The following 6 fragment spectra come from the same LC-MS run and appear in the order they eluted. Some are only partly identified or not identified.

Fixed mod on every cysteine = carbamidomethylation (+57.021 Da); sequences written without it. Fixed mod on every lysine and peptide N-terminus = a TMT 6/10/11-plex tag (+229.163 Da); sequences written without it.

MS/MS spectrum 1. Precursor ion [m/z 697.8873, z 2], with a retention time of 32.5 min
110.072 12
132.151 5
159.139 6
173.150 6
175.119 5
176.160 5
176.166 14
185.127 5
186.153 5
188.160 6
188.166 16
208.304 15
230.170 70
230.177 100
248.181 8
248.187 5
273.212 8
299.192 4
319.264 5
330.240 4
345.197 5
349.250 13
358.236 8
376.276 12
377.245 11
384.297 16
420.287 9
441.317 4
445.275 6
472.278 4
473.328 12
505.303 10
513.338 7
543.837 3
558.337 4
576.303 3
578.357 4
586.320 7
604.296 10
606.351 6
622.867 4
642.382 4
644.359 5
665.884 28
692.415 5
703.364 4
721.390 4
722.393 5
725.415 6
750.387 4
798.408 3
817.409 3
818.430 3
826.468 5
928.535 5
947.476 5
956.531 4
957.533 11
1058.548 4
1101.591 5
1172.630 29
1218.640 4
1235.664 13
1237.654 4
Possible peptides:
* DMQVNTTK [90%]
Chemical formula: C53[13C]8H105N13[15N]2O19S
Monoisotopic mass: 1393.7641 Da
Precursor mass error: -2.9 ppm
Protein: Lysosomal dipeptide transporter MFSD1 (MFSD1, Q9H3U5)
Order taken from the database: M2-Q3
Explained peaks: 376.276: y1, 692.415: y4, 345.197: b1, 604.296: b3, 703.364: b4, 817.409: b5, 576.303: a3, 230.170: tag ion

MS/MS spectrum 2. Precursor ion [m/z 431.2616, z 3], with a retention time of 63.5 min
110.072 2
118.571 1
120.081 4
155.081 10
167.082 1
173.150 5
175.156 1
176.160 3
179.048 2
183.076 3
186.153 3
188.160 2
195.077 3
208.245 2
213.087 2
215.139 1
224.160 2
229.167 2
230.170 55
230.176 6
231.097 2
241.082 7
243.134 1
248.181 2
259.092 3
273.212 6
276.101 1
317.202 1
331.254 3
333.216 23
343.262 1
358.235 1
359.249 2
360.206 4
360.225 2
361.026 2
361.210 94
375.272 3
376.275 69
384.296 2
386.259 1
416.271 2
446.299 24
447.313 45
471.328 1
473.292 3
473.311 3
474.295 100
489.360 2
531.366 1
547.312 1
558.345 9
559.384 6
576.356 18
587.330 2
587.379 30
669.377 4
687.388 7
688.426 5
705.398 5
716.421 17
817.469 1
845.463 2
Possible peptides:
* MIIEEAK [50%]
* MLLEEAK [50%]
Explained peaks for the leading candidate: 376.275: y1, 447.313: y2, 224.160: y2^2+, 576.356: y3, 705.398: y4, 361.210: b1, 474.295: b2, 587.379: b3, 716.421: b4, 845.463: b5, 359.249: y1-NH3, 558.345: y3-H2O, 687.388: y4-H2O, 333.216: a1, 446.299: a2, 559.384: a3, 688.426: a4, 817.469: a5, 215.139: int. IE-CO, 231.097: int. EE-CO, 241.082: int. EE-H2O, 243.134: int. IE, 259.092: int. EE, 230.170: tag ion

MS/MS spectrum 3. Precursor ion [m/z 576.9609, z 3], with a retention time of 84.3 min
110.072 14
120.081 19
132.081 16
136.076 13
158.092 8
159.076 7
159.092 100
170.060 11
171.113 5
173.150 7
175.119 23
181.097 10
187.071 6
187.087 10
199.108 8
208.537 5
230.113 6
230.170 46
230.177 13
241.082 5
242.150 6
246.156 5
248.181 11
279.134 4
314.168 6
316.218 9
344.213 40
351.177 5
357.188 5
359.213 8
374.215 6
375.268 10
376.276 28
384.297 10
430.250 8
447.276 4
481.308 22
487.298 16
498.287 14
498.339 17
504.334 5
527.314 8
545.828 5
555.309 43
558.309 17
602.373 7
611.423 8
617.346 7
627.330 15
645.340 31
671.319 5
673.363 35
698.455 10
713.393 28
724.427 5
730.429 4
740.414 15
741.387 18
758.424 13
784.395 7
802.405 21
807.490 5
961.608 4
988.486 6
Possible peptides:
* NPGGWWEGELQAR [99%]
Chemical formula: C75[13C]4H114N21[15N]O22
Monoisotopic mass: 1727.8583 Da
Precursor mass error: +1.5 ppm
Protein: Intersectin-1 (ITSN1, Q15811)
Order taken from the database: P2-G3, G8-E9
Explained peaks: 175.119: y1, 246.156: y2, 374.215: y3, 487.298: y4, 673.363: y6, 802.405: y7, 988.486: y8, 344.213: b1, 498.287: b3, 555.309: b4, 741.387: b5, 158.092: y1-NH3, 357.188: y3-NH3, 784.395: y7-H2O, 316.218: a1, 527.314: a4, 713.393: a5, 159.092: imm W, 230.170: tag ion

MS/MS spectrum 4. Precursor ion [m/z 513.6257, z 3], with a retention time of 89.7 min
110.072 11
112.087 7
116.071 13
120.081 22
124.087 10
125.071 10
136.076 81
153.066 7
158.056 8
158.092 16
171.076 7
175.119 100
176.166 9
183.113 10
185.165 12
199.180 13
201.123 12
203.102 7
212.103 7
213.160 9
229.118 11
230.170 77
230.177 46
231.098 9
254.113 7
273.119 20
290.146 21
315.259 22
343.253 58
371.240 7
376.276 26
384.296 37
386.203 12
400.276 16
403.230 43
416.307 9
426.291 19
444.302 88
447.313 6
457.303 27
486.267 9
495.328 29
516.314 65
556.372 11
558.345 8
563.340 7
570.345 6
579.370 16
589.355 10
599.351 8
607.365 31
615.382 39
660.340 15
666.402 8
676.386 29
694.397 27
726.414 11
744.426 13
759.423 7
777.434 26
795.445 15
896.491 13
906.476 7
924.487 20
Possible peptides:
* LTYSTEVLLDR [99%]
Chemical formula: C66[13C]4H116N15[15N]O22
Monoisotopic mass: 1537.8555 Da
Precursor mass error: -0.1 ppm
Protein: Microsomal triglyceride transfer protein large subunit (MTTP, P55157)
Order taken from the database: none
Explained peaks: 175.119: y1, 290.146: y2, 403.230: y3, 516.314: y4, 615.382: y5, 744.426: y6, 343.253: b1, 444.302: b2, 607.365: b3, 694.397: b4, 795.445: b5, 924.487: b6, 158.092: y1-NH3, 273.119: y2-NH3, 386.203: y3-NH3, 726.414: y6-H2O, 426.291: b2-H2O, 589.355: b3-H2O, 676.386: b4-H2O, 777.434: b5-H2O, 906.476: b6-H2O, 315.259: a1, 416.307: a2, 579.370: a3, 666.402: a4, 896.491: a6, 185.165: int. VL-CO, 201.123: int. EV-CO, 203.102: int. TE-CO, 213.160: int. VL, 229.118: int. EV, 231.098: int. TE, 112.087: imm R-NH3, 136.076: imm Y, 230.170: tag ion

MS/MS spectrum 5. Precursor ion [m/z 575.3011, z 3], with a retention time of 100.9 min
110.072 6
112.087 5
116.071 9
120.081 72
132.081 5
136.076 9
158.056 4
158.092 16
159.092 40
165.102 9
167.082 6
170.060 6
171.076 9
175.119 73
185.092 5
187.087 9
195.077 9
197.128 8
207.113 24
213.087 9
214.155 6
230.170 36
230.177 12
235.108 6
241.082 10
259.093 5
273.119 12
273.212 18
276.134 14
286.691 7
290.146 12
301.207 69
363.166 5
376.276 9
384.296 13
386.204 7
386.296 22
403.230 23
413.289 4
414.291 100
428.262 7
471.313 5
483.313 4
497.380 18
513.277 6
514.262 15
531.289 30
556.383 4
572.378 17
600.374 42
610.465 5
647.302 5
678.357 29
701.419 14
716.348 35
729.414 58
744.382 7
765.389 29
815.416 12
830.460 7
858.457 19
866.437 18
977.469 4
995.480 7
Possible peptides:
* ALWEETSFQLDR [99%]
Chemical formula: C75[13C]4H119N18[15N]O24
Monoisotopic mass: 1722.8780 Da
Precursor mass error: +2.0 ppm
Protein: Phosphoribosylformylglycinamidine synthase (PFAS, O15067)
Order taken from the database: none
Explained peaks: 175.119: y1, 290.146: y2, 403.230: y3, 531.289: y4, 678.357: y5, 765.389: y6, 866.437: y7, 995.480: y8, 301.207: b1, 414.291: b2, 600.374: b3, 729.414: b4, 858.457: b5, 158.092: y1-NH3, 273.119: y2-NH3, 386.204: y3-NH3, 513.277: y4-H2O, 514.262: y4-NH3, 977.469: y8-H2O, 273.212: a1, 386.296: a2, 572.378: a3, 701.419: a4, 830.460: a5, 207.113: int. SF-CO, 235.108: int. SF, 241.082: int. EE-H2O, 259.093: int. EE, 276.134: int. FQ, 363.166: int. SFQ, 112.087: imm R-NH3, 120.081: imm F, 159.092: imm W, 230.170: tag ion

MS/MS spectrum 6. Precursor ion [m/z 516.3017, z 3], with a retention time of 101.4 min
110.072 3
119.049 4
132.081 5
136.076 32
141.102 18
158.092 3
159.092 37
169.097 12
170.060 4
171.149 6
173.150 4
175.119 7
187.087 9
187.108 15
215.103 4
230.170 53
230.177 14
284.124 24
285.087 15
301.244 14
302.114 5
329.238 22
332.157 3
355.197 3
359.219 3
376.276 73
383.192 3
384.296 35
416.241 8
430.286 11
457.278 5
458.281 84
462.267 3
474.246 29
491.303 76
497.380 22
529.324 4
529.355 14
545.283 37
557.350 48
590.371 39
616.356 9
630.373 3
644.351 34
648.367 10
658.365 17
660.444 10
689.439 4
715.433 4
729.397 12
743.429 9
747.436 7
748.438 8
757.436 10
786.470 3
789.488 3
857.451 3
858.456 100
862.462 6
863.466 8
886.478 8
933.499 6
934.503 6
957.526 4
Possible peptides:
* VEVWDVVDK [99%]
Chemical formula: C66[13C]8H117N13[15N]2O20
Monoisotopic mass: 1545.8808 Da
Precursor mass error: +1.6 ppm
Protein: Rab-like protein 6 (RABL6, Q3YEC7)
Order taken from the database: none
Explained peaks: 376.276: y1, 491.303: y2, 590.371: y3, 689.439: y4, 329.238: b1, 458.281: b2, 557.350: b3, 743.429: b4, 858.456: b5, 957.526: b6, 301.244: a1, 430.286: a2, 529.355: a3, 715.433: a4, 187.108: int. DV-CO, 215.103: int. DV, 302.114: int. WD, 159.092: imm W, 230.170: tag ion

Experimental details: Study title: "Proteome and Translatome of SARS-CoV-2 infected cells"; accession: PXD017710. In terms of species, the sample is from Homo sapiens. Methanol/chloroform precipitation, urea lysis, LysC/trypsin digestion, C18 SepPak desalting, TMT labelling, pooling, high-pH reversed-phase fractionation (8 fractions); Q Exactive HF. Sample details: run type: fraction series; material: cells; fraction: 4. Digest: trypsin. Spectra from Q Exactive HF, fragmentation method HCD.